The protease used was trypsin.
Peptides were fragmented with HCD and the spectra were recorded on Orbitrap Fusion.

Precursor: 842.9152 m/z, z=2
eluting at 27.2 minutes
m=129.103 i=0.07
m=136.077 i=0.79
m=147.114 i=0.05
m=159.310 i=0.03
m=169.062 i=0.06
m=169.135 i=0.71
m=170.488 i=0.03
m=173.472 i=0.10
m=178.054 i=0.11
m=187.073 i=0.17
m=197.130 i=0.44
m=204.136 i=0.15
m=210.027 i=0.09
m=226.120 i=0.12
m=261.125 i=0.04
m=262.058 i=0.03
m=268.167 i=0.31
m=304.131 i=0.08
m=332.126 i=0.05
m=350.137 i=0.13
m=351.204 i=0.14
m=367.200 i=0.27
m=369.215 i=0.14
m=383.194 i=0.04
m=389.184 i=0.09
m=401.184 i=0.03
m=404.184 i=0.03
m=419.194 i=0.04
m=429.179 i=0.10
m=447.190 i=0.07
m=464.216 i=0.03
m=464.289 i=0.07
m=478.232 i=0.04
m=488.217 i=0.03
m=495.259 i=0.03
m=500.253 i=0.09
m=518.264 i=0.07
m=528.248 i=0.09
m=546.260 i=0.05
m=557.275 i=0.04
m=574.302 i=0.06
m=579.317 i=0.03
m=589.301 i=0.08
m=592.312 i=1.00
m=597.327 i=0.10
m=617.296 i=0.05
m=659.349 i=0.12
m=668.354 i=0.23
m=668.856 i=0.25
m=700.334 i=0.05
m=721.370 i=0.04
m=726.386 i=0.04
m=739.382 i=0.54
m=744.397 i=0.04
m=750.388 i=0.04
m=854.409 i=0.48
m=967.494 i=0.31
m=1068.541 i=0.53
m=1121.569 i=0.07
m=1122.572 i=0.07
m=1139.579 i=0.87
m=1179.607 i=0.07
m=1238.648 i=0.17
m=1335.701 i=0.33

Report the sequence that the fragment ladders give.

With a charge of 2+, the precursor at m/z 842.9152 amounts to 1683.816 Da as a neutral molecule.

y-ion series, C-terminus onward, starting at 19.018 (water plus a proton):
y1 147.114: +128.096 = K
y2 204.136: +57.022 = G
y3 367.200: +163.064 = Y
y4 495.259: +128.059 = Q
y5 592.312: +97.053 = P
y6 739.382: +147.070 = F
y7 854.409: +115.027 = D
y8 967.494: +113.085 = L/I
y9 1068.541: +101.047 = T
y10 1139.579: +71.038 = A
y11 1238.648: +99.069 = V
y12 1335.701: +97.053 = P
Going from the last y ion to the whole peptide (MH+): 349.12 = a gap, left open

Starting from a proton (1.007), the b series reads from the N-terminus:
b? 187.073: +186.066 = a mass that would fit W, or A + D, or E + G
b? 350.137: +163.064 = Y
b? 447.190: +97.053 = P
b? 546.260: +99.070 = V
b? 617.296: +71.036 = A

What the steps support is <gap 186.066>YPVATLDFPQYGK; they leave the rest open. L = Leu or Ile.

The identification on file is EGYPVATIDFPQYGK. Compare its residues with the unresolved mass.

186.066 Da is EG, whose residues add up to 186.064.
Its calculated mass is 1683.814 Da, and the precursor gives 1683.816.

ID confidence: 0.99
Annotation: 129.103 (y1-H2O) | 136.077 (immonium Y) | 147.114 (y1) | 169.062 (b2-H2O) | 169.135 (PV-CO internal) | 187.073 (b2) | 197.130 (PV internal) | 204.136 (y2) | 226.120 (PQ internal) | 261.125 (YP internal) | 268.167 (PVA internal) | 332.126 (b3-H2O) | 350.137 (b3) | 367.200 (y3) | 369.215 (PVAT internal) | 389.184 (PQY internal) | 419.194 (y7-NH3^2) | 429.179 (b4-H2O) | 447.190 (b4) | 478.232 (y4-NH3) | 488.217 (DFPQ internal) | 495.259 (y4) | 518.264 (a5) | 528.248 (b5-H2O) | 546.260 (b5) | 589.301 (a6) | 592.312 (y5) | 597.327 (PVATID internal) | 617.296 (b6) | 659.349 (y12-H2O^2) | 668.354 (y12^2) | 668.856 (y12^2 isotope) | 700.334 (b7-H2O) | 739.382 (y6) | 854.409 (y7) | 967.494 (y8) | 1068.541 (y9) | 1121.569 (y10-H2O) | 1122.572 (y10-H2O isotope) | 1139.579 (y10) | 1238.648 (y11) | 1335.701 (y12)